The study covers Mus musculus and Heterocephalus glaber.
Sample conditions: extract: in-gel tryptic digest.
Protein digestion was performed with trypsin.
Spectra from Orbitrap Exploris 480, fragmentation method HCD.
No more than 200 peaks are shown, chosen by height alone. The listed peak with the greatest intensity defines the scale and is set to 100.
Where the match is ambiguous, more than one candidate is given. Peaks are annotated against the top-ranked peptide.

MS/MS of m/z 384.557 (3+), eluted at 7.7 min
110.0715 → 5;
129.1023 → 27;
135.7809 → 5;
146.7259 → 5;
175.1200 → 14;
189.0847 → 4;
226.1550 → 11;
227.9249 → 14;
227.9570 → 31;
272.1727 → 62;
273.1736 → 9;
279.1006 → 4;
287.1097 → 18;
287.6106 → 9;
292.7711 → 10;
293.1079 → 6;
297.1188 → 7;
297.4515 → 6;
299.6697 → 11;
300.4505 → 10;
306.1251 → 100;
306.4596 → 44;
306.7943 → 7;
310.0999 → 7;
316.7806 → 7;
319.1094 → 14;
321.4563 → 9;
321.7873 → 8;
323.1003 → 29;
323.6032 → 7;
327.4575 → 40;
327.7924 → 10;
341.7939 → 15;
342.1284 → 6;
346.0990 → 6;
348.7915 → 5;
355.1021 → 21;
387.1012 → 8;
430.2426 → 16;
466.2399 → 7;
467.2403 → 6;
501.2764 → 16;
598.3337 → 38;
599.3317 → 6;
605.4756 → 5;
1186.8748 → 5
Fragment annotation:
- y1, 175.1200
- y2, 272.1727
- y2 13C, 273.1736
- y6^2+, 299.6697
- y4, 430.2426
- y5, 501.2764
- y6, 598.3337
- y6 13C, 599.3317
Candidate: KAEPKPASAPR
Confidence in the match: 99%
PTMs: none; Explained intensity: 24%; Bond coverage: 5 of 10; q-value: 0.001; Protein: AFG3-like protein 2 isoform X1 (Afg3l2, A0AAX6TK98); Organism: Heterocephalus glaber